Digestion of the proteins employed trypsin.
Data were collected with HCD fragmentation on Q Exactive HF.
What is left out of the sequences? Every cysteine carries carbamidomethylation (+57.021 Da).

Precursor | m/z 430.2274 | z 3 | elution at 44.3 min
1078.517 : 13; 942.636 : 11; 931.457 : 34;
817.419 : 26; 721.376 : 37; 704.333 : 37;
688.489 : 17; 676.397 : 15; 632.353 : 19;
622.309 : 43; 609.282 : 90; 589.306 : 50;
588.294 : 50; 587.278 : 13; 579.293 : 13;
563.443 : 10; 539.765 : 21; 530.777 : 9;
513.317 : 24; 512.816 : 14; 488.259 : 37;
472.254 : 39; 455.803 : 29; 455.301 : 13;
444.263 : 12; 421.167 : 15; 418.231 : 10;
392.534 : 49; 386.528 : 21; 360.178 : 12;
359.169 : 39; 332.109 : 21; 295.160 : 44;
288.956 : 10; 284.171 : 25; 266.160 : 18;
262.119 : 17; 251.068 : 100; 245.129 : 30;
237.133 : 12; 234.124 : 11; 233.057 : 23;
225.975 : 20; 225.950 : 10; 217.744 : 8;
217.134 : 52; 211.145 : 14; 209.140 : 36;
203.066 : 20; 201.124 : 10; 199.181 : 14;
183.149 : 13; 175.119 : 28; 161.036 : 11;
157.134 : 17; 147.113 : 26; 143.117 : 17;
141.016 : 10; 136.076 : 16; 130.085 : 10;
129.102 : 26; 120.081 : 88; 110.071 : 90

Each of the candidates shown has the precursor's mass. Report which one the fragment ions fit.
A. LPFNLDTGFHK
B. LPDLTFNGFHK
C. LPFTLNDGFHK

Choice A, LPFNLDTGFHK. b and y ions with a match: 13 for A, 7 for B and 9 for C.

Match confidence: 99%
Labelled peaks: 110.071 [imm. H], 120.081 [imm. F], 129.102 [y1-18], 130.085 [y1-17], 147.113 [y1], 183.149 [a2], 211.145 [b2], 266.160 [y2-18], 284.171 [y2], 295.160 [y5(2+)], 359.169 [internal-PFN], 360.178 [y9(3+)], 392.534 [y10(3+)], 472.254 [b4], 488.259 [y4], 539.765 [y9(2+)], 579.293 [y10-18(2+)], 587.278 [internal-PFNLD], 588.294 [y10(2+)], 589.306 [y5], 704.333 [y6], 817.419 [y7], 931.457 [y8], 1078.517 [y9]